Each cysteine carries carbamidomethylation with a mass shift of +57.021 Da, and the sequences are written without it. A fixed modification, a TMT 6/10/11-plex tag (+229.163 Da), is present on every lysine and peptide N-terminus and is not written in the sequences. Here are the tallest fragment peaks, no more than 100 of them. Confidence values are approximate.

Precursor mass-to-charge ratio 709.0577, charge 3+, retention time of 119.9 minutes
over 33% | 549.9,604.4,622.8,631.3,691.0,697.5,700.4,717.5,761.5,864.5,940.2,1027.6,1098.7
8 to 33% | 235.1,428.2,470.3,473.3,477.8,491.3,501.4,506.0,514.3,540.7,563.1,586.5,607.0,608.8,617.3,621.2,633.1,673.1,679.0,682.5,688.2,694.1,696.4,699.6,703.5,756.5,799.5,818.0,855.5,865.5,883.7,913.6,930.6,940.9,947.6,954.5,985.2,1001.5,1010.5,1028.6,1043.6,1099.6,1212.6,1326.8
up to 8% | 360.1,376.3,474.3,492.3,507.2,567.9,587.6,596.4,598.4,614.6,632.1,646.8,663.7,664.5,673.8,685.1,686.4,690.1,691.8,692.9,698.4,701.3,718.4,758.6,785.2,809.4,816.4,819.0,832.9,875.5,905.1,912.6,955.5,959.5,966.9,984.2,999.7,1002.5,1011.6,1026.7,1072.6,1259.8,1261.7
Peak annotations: 491.3 [y4]; 604.4 [y5 +I]; 717.5 [y6 +L]; 864.5 [y7 +F]; 1001.5 [y8 +H]; 501.4 [y8 2+]; 1098.7 [y9 +P]; 549.9 [y9 2+]; 1212.6 [y10 +N]; 607.0 [y10 2+]; 1326.8 [y11 +N]; 855.5 [y15 2+]; 905.1 [y16 2+ +V]; 473.3 [b3 +SVG]; 586.5 [b4 +L]; 700.4 [b5 +N]; 799.5 [b6 +V]; 913.6 [b7 +N]; 1027.6 [b8 +N]; 563.1 [b9 2+ +P]; 1261.7 [b10 +H]; 631.3 [b10 2+]; 761.5 [b12 2+ +FL]; 818.0 [b13 2+ +I]; 883.7 [b14 2+ +M]; 947.6 [b15 2+ +Q]; 682.5 [b5-H2O]; 1010.5 [b8-NH3]; 514.3 [b8 2+ or y13 3+]; 622.8 [b10-H2O 2+ or b10-NH3 2+]; 703.5 [precursor-H2O 3+]; 492.3 [y4 isotope]; 587.6 [b4 isotope]; 701.3 [b5 isotope]; 718.4 [y6 isotope]; 865.5 [y7 isotope]; 1002.5 [y8 isotope]; 1011.6 [b8-NH3 isotope]; 1028.6 [b8 isotope]; 1099.6 [y9 isotope]
Best candidate: SVGLNVNNPHFLIMQGR
Match confidence: confident, 99%
Alternative assignments: none in contention
Monoisotopic mass: 2124.1465 Da; Error: +2.2 ppm; Explained intensity: 63%; Backbone bonds with an ion: 15 of 16; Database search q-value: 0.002; Protein: Structural maintenance of chromosomes protein 2 (SMC2, O95347); Protein's organism: Homo sapiens; Specificity: one end was not made by the enzyme; Residues whose order the peaks leave open: G16-R17

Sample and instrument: The sample analysed here came from Homo sapiens. Recorded for this sample: run type: fraction series; strain: Jurkat; material: cells; health: T-cell acute lymphoblastic leukemia cell line; time: 4 hours; tmt channels: vehicle (DMSO) x3, ALV1 1 µM, ALV2 1 µM; fraction: 9. Peptides were produced with trypsin as the protease. Instrument = Orbitrap Fusion Lumos; fragmentation = CID. The fragment scans are low resolution (about ±0.5 m/z).